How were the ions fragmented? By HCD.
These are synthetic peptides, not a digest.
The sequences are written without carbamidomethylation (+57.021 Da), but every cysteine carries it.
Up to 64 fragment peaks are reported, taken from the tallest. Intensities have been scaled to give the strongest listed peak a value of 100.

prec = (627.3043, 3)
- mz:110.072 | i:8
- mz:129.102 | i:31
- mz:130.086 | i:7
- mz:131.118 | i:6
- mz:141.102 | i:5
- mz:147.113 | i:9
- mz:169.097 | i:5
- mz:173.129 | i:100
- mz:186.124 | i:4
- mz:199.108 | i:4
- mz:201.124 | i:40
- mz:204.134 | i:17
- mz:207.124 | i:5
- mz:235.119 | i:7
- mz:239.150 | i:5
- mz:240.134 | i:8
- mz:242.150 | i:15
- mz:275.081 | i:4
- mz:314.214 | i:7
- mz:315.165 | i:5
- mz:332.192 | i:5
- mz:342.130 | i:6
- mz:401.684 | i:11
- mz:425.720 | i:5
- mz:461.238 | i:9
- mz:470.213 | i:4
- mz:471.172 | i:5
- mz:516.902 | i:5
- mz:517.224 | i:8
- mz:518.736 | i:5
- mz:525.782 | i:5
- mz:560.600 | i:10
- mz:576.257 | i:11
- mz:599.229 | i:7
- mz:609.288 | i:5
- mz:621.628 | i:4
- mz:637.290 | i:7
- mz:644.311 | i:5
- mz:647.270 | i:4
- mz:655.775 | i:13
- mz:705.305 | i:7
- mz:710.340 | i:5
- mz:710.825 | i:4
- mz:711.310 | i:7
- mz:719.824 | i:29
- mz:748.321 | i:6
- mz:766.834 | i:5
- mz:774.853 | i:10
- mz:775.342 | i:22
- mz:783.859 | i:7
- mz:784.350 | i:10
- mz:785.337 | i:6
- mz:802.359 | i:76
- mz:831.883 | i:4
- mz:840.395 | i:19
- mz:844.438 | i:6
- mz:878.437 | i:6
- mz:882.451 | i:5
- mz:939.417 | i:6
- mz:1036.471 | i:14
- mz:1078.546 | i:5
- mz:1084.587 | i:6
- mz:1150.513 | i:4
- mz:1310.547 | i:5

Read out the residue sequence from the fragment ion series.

A neutral mass of 1878.891 Da follows from the precursor at m/z 627.3043 with charge 3+.

y ions read from the C-terminal end; the starting point is water plus a proton (19.018):
y1 147.113: +128.095 = K
y2 204.134: +57.021 = G
y3 332.192: +128.058 = Q
y4 461.238: +129.046 = E
y5 576.257: +115.019 = D
y6 705.305: +129.048 = E
y7 802.359: +97.054 = P
y8 939.417: +137.058 = H
y9 1036.471: +97.054 = P
y10 1150.513: +114.042 = N
y11 1310.547: +160.034 = C(+57.02)
Going from the last y ion to the whole peptide (MH+): 569.35 = an open gap

b ions in order from the N-terminus, measured from a proton (1.007):
b2 201.124: +200.117 = maybe L/I + S, or T + V; order not shown
b ion 844.438: +643.314 = an open gap
b ion 1078.546: +234.108 = maybe A + Y, or F + S, or H + P; order not shown

From b 201.124, y 1310.547 and the neutral mass: 369.23 = an open gap

Sequence with mass gaps: (200.117 Da)(369.23 Da)CNPHPEDEQGK.

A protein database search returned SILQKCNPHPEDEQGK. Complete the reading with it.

200.117: SI, 200.116 by calculation
369.23: LQK, 369.238 by calculation
Calculated mass 1878.889 Da; observed 1878.891 Da.

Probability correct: 0.99
Assigned peaks: 110.072: immonium H; 129.102: y1-18; 130.086: y1-17; 147.113: y1; 173.129: a2; 186.124: y2-18; 201.124: b2; 204.134: y2; 207.124: int(PH-28); 235.119: int(PH); 242.150: int(LQ); 275.081: int(CN); 315.165: y3-17; 332.192: y3; 342.130: int(PED); 401.684: y7^2; 461.238: y4; 470.213: y8^2; 471.172: int(PEDE); 518.736: y9^2; 560.600: y14^3; 576.257: y5; 599.229: int(PEDEQ); 621.628: p-17^3; 644.311: b11-17^2; 655.775: y11^2; 705.305: y6; 710.340: b12^2; 710.825: y12-18^2; 711.310: y12-17^2; 719.824: y12^2; 774.853: b13^2; 775.342: y13-17^2; 783.859: y13^2; 784.350: y7-18; 785.337: y7-17; 802.359: y7; 831.883: y14-17^2; 840.395: y14^2; 844.438: b7; 939.417: y8; 1036.471: y9; 1078.546: b9; 1150.513: y10; 1310.547: y11